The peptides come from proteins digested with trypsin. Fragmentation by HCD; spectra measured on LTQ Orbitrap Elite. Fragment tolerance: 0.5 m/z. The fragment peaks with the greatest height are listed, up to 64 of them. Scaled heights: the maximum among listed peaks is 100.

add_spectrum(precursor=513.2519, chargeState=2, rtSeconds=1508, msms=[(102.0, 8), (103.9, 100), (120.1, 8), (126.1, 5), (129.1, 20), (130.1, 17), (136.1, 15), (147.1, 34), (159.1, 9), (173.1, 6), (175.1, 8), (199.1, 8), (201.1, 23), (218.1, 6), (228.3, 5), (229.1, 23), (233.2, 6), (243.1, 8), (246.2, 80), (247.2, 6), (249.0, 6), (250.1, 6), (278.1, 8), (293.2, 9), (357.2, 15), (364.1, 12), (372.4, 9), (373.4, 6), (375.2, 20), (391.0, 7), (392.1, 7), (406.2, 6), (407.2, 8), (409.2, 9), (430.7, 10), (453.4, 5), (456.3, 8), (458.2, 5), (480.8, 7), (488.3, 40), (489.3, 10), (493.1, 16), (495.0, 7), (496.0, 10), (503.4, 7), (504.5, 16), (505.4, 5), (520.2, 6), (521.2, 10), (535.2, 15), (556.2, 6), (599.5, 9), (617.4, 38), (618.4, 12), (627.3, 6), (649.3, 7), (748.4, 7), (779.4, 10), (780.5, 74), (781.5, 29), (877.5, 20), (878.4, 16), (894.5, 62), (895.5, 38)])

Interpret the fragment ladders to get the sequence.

Charge 2+ and m/z 513.2519 put the neutral mass of the precursor at 1024.489 Da.

In the y series, reading runs from the C-terminus and begins at water plus a proton (19.018):
y1 147.1: +128.1 = K/Q
y3 375.2: +228.1 = a gap, perhaps D + L/I, or E + V, or M + P, or N + N
y4 488.3: +113.1 = L/I
y5 617.4: +129.1 = E
y6 780.5: +163.1 = Y
y7 894.5: +114.0 = N
What is left from the last y ion to MH+: 131.0 = M

So far the sequence reads MNYEL{228.1}(K/Q), with masses in place of the unread parts. L is written for L/I.

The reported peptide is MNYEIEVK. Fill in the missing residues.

228.1 = EV (calculated 228.111)
Calculated mass 1024.490 Da; observed 1024.489 Da.

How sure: 99%
Annotation: y1-H2O at 129.1; imm. Y at 136.1; y1 at 147.1; a2 at 218.1; b2-NH3 at 229.1; y2 or b2 at 246.2; y3-H2O at 357.2; y3 at 375.2; b3-NH3 at 392.1; b3 at 409.2; y4 at 488.3; y4 M+1 at 489.3; parent-H2O^2 at 504.5; b4-H2O at 520.2; b4-NH3 at 521.2; y5 at 617.4; y5 M+1 at 618.4; y6 at 780.5; y6 M+1 at 781.5; y7-NH3 at 877.5; y7 at 894.5; y7 M+1 at 895.5